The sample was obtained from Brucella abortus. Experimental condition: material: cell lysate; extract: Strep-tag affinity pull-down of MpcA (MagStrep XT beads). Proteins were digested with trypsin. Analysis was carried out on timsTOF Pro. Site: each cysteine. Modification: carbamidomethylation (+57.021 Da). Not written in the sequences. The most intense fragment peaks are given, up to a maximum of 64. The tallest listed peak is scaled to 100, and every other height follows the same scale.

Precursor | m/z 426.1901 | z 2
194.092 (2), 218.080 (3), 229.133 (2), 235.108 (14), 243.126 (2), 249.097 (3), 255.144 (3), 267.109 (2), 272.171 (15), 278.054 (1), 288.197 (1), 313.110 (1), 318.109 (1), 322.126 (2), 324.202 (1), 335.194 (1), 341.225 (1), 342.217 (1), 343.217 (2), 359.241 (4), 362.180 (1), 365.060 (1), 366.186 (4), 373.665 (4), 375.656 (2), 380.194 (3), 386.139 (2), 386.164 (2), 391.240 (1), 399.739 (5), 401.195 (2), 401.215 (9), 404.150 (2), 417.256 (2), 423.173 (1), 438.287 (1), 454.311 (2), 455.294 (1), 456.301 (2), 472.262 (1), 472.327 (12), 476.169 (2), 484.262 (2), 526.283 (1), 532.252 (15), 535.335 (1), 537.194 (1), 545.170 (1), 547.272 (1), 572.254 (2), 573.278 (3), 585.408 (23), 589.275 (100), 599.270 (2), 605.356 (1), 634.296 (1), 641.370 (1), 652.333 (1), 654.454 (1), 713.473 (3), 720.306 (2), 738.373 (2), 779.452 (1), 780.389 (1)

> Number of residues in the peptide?
Number of residues: 7.

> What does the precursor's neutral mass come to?
850.366 Da, where the mass equals 2 times (m/z − 1.00728).

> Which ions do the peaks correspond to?
235.108: a2, 255.144: y2-NH3, 272.171: y2, 401.215: y3, 532.252: y4, 572.254: y5-NH3, 589.275: y5

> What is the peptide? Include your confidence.
DFGMEPR
Match confidence: near certain, 99%
Looks chimeric with: EHILLAR (2+, m/z 426.26): 267.109: b2, 359.241: y3, 380.194: b3, 472.327: y4, 585.408: y5